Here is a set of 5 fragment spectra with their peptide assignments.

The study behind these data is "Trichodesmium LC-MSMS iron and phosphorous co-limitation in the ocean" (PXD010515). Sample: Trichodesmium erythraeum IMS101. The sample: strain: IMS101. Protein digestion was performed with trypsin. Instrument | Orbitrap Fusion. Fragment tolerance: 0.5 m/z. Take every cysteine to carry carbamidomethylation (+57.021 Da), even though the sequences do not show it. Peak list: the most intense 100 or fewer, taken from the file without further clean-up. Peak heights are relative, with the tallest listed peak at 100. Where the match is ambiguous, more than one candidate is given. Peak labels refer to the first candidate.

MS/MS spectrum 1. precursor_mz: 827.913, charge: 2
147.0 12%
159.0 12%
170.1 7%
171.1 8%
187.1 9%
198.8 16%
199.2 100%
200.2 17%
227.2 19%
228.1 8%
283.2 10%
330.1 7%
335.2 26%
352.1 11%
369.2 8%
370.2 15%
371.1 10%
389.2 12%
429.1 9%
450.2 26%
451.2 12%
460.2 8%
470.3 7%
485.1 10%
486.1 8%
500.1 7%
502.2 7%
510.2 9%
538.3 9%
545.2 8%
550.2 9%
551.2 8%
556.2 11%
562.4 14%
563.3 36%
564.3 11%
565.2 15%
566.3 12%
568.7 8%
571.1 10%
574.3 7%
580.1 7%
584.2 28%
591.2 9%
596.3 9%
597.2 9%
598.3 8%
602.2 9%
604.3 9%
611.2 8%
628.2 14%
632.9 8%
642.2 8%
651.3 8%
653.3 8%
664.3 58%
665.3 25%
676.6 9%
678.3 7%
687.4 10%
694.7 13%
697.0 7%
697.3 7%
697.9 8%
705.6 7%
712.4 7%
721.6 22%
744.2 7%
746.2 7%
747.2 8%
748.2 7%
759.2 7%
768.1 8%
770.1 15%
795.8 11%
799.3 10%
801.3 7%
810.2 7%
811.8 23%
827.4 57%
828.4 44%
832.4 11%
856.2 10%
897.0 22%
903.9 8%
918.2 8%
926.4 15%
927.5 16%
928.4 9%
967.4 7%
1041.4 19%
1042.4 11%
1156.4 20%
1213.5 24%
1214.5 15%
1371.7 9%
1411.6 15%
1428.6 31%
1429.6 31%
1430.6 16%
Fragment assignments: 147.0 is y1, 199.2 is a2, 227.2 is b2, 335.2 is y3, 450.2 is y4, 545.2 is y5-H2O, 563.3 is y5, 564.3 is y5 isotope, 596.3 is b7-H2O, 664.3 is y6, 665.3 is y6 isotope, 926.4 is y8, 1041.4 is y9, 1042.4 is y9 isotope, 1156.4 is y10, 1213.5 is y11, 1214.5 is y11 isotope, 1371.7 is y13, 1411.6 is y14-NH3, 1428.6 is y14, 1429.6 is y14 isotope
ID: LIGGTGDDVYTIDSTK
Confidence: near certain
Competing matches: nothing close
PTMs: none
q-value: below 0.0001
From protein: Periplasmic protein TonB links inner and outer membranes-like (Tery_2593, Q111N4)
Position in protein: 955-970
Order not fixed by the main ion series: G4-T5, V9-Y10, S14-T15

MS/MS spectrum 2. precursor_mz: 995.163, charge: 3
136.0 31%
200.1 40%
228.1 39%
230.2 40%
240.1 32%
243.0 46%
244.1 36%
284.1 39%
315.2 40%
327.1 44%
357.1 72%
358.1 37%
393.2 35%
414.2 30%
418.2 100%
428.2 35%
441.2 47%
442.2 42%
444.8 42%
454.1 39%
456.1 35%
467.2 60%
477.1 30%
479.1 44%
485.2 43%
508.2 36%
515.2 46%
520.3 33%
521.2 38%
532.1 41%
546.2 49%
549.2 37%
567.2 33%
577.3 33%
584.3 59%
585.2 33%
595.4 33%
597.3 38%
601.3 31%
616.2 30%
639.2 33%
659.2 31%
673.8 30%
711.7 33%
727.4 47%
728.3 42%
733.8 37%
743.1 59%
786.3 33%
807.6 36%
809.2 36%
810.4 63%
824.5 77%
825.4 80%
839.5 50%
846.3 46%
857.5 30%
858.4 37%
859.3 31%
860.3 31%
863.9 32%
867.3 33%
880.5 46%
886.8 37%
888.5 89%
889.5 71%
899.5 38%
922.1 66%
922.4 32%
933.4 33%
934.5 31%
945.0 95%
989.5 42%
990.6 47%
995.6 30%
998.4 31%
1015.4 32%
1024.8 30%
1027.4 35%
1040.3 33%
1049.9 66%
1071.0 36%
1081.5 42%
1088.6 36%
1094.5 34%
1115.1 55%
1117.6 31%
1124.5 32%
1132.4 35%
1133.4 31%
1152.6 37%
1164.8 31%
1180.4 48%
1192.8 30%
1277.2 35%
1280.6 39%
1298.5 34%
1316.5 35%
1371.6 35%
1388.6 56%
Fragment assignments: 136.0 is immonium Y, 200.1 is a2, 228.1 is b2, 357.1 is b3, 418.2 is y4, 485.2 is b4, 584.3 is b5, 888.5 is y8, 989.5 is y9, 1132.4 is b10, 1133.4 is b10 isotope, 1152.6 is y10, 1280.6 is y11
ID: QVEQVNEAM(ox)SITGGATAQYTPM(ox)LLGITK
Confidence: very likely
Competing matches: nothing close
PTMs: oxidation on M9 and oxidation on M22
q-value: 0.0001
From protein: DNA-directed RNA polymerase subunit beta' (rpoC2, Q110H3)
Position in protein: 1200-1227
Order not fixed by the main ion series: Q1-V2, N6-S10, I11-A17, P21-L24, G25-K28

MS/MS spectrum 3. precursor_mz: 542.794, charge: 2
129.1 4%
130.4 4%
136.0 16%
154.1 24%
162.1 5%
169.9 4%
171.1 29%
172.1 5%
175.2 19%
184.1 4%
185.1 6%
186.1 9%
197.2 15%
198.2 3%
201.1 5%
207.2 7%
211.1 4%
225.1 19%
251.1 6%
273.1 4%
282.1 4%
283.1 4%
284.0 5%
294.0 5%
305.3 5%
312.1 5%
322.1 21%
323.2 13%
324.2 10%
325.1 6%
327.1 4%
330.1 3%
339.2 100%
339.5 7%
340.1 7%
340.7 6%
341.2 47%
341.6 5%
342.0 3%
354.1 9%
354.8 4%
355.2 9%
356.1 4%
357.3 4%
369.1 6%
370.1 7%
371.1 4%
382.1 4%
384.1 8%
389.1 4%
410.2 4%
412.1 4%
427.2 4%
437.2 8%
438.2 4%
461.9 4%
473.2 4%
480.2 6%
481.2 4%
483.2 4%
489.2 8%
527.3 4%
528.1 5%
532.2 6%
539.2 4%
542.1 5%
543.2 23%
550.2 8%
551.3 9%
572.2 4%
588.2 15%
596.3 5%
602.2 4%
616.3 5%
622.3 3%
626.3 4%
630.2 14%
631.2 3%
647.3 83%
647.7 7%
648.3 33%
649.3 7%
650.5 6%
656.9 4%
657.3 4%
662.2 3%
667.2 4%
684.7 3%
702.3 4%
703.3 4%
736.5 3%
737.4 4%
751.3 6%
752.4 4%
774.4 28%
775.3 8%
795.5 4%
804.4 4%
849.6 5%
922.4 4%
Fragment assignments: 175.2 is y1, 197.2 is a2, 207.2 is b2-H2O, 225.1 is b2, 273.1 is y2-NH3, 322.1 is b3-NH3, 339.2 is b3, 437.2 is y3, 550.2 is y4, 630.2 is y5-NH3 or b6-H2O, 647.3 is y5, 795.5 is b7
ID: (pyro)-QLNVPLFDR
Confidence: near certain
Competing matches: nothing close
PTMs: cyclisation to pyroglutamate on the N-terminus
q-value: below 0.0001
From protein: Transcriptional regulator, LysR family (Tery_2009, Q113R7)
Position in protein: 47-55
Order not fixed by the main ion series: Q1-L2

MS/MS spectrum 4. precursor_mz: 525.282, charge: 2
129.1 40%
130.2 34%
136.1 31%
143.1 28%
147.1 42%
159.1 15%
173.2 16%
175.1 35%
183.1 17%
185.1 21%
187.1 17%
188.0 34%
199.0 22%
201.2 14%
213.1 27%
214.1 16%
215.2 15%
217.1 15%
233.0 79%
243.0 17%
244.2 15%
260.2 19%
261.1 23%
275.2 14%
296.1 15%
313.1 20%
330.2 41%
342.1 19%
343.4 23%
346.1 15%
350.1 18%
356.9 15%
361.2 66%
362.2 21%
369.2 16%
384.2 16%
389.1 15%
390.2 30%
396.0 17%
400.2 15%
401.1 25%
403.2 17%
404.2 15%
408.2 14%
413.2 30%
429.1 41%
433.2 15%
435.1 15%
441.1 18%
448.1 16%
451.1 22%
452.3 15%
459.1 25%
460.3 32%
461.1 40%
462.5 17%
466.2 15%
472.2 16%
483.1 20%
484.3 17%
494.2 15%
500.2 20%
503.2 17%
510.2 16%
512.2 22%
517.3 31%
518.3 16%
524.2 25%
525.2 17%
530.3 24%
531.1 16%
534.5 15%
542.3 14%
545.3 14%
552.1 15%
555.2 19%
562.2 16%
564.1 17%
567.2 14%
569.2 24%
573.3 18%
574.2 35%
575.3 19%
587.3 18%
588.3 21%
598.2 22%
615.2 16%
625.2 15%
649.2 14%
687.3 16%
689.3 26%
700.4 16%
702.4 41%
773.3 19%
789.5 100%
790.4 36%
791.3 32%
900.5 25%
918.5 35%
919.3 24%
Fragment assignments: 129.1 is y1-H2O, 147.1 is y1, 233.0 is a2, 260.2 is y2, 261.1 is b2, 330.2 is b3-H2O, 361.2 is y3, 362.2 is y3 isotope, 459.1 is b4-H2O, 460.3 is y4, 517.3 is precursor-NH3++, 573.3 is y5, 689.3 is b6, 702.4 is y6, 789.5 is y7, 900.5 is y8-H2O, 918.5 is y8, 919.3 is y8 isotope
ID: MESEIVTLK
Confidence: near certain
Competing matches: nothing close
PTMs: none
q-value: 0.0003
From protein: Response regulator receiver protein (Tery_3494, Q10YU0)
Position in protein: 158-166
Order not fixed by the main ion series: none

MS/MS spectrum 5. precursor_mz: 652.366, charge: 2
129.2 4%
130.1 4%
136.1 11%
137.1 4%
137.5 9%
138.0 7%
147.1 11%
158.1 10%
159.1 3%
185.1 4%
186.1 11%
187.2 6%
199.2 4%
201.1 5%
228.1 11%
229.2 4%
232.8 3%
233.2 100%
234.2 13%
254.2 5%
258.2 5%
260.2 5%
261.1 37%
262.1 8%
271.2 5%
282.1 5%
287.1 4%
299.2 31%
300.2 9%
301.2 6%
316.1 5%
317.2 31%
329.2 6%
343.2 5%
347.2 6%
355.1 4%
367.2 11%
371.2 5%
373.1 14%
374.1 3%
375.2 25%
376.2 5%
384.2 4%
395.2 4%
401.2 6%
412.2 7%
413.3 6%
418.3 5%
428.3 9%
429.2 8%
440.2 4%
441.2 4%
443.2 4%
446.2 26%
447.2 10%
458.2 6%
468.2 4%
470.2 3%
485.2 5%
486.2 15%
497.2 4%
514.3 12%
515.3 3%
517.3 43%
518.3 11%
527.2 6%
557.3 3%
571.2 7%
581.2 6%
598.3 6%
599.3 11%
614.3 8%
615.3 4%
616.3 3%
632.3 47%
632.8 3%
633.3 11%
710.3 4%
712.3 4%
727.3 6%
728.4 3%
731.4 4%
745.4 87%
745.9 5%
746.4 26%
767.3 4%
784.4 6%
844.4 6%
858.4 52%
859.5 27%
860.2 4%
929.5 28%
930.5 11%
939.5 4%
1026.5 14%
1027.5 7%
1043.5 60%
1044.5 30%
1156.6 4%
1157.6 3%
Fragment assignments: 129.2 is y1-H2O, 147.1 is y1, 233.2 is a2, 260.2 is y2, 261.1 is b2, 299.2 is y3-H2O, 317.2 is y3, 347.2 is a3, 373.1 is y7++, 375.2 is b3, 376.2 is b3 isotope, 418.3 is a4, 428.3 is b4-H2O or y4-H2O, 446.2 is y4 or b4, 517.3 is y5, 518.3 is y5 isotope, 614.3 is y6-H2O, 632.3 is y6, 727.3 is y7-H2O, 745.4 is y7, 858.4 is y8, 859.5 is y8 isotope, 929.5 is y9, 930.5 is y9 isotope, 1026.5 is b10-H2O or y10-NH3, 1043.5 is y10, 1156.6 is y11, 1157.6 is b11
ID: FLNALIDAEGIK
Confidence: near certain
Competing matches: nothing close
PTMs: none
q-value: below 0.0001
From protein: Transcriptional regulator AbrB (Tery_1859, Q114F9)
Position in protein: 52-63
Order not fixed by the main ion series: A8-E9